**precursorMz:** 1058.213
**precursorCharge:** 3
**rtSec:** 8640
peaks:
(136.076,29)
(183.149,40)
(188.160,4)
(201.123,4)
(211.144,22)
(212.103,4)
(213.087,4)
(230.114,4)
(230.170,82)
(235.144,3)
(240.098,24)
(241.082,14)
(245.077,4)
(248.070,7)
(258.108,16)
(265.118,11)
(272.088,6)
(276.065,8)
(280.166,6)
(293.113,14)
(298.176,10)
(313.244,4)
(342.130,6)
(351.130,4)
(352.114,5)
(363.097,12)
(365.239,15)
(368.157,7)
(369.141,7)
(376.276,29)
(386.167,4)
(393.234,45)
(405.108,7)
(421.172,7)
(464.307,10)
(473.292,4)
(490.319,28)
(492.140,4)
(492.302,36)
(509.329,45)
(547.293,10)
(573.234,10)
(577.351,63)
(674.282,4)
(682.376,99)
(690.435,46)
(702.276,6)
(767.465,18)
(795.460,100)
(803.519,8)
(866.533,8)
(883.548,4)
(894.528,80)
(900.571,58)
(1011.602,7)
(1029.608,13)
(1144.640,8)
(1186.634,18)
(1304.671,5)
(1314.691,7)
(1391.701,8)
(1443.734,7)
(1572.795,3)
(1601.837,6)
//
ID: (+229.16)-YVW(+3.99)LVYEQEQPLSC(+57.02)DEPILSNK(+229.16)
Est. probability: 90%
Modifications: a TMT 6/10/11-plex tag on the N-terminus, oxidation to kynurenine on W3, carbamidomethylation on C14 and a TMT 6/10/11-plex tag on K22
Matched intensity: 90%
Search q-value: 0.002
Organism: Mus musculus
Neutral mass: 3171.617 Da
What each peak is: immonium Y at 136.076 | internal PL-CO at 183.149 | internal LS at 201.123 | internal PL at 211.144 | internal EQ-CO at 230.114 | intact tag at 230.170 | internal EQ-H2O at 240.098 | internal DE at 245.077 | internal SC(+57.02) at 248.070 | internal EQ at 258.108 | internal YE-CO at 265.118 | internal C(+57.02)D at 276.065 | internal PLS-H2O at 280.166 | internal YE at 293.113 | internal PLS at 298.176 | internal DEP at 342.130 | internal SC(+57.02)D at 363.097 | a1 at 365.239 | internal QEQ-H2O at 368.157 | y1 at 376.276 | internal QEQ at 386.167 | b1 at 393.234 | internal C(+57.02)DE at 405.108 | internal YEQ at 421.172 | a2 at 464.307 | y2-NH3 at 473.292 | y2 at 490.319 | internal SC(+57.02)DE at 492.140 | b2 at 492.302 | internal PLSC(+57.02)D at 573.234 | y3 at 577.351 | b3 at 682.376 | y4 at 690.435 | internal PLSC(+57.02)DE at 702.276 | a4 at 767.465 | b4 at 795.460 | y5 at 803.519 | a5 at 866.533 | y6-NH3 at 883.548 | b5 at 894.528 | y6 at 900.571 | y7-H2O at 1011.602 | y7 at 1029.608 | y8 at 1144.640 | b7 at 1186.634 | y9 at 1304.671 | b8 at 1314.691 | y10 at 1391.701 | b9 at 1443.734 | y12 at 1601.837

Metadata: Material from Mus musculus was analysed. Hippocampus lysis, trypsin digestion, TMT 10-plex labelling, pooling, C18 cleanup, sequential TiO2/Fe-NTA phosphoenrichment (flow-through for total proteome), high-pH reversed-phase fractionation; DDA on Orbitrap Eclipse with HCD MS2 or SPS MS3. The sample: strain: C57BL/6J background; material: hippocampus; time: postnatal day 20; extract: total proteome (phospho-enrichment flow-through), high-pH reversed-phase fraction; tmt mix: 5 control and 5 Ndr1/2 double knockout hippocampi; fraction: high-pH fraction 4. Enzyme: trypsin. How were the spectra acquired? On Orbitrap Eclipse, using HCD.